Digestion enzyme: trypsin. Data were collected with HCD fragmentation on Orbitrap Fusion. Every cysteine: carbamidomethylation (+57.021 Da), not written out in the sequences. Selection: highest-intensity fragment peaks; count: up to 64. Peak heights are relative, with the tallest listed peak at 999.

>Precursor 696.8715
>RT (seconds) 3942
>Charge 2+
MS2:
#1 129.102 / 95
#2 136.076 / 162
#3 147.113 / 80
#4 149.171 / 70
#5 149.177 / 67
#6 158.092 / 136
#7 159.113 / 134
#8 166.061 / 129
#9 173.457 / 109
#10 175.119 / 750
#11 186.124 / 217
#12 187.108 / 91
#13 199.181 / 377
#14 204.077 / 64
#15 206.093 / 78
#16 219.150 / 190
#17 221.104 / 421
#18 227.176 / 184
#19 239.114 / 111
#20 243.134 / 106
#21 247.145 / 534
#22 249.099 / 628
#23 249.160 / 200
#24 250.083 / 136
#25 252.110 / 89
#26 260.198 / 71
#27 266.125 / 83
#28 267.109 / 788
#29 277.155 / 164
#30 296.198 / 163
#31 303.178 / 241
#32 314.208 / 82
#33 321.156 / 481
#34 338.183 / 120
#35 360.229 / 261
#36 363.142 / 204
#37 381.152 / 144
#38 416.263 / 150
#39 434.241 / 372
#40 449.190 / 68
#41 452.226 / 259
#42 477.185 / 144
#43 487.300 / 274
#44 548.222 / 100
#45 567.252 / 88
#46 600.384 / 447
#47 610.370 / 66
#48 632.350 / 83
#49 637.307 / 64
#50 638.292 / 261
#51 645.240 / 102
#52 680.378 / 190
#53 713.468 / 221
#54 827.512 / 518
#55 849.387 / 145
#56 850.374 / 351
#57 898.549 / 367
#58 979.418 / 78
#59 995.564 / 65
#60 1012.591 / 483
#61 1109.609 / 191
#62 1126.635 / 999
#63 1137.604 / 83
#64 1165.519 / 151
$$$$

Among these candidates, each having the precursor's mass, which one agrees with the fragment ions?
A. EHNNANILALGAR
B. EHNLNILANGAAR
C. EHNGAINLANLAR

Candidate A: EHNNANILALGAR.

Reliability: 99%
Assigned peaks: y1-NH3 158.09; y1 175.12; internal IL-CO 199.18; internal IL 227.18; a2 239.11; b2-H2O 249.10; internal HN 252.11; b2 267.11; y3 303.18; b3-H2O 363.14; b3 381.15; y4 416.26; b4-H2O 477.19; y5 487.30; b5-H2O 548.22; y6 600.38; y12²⁺ 632.35; y7 713.47; y8 827.51; y9 898.55; y10-NH3 995.56; y10 1012.59; y11-NH3 1109.61; y11 1126.64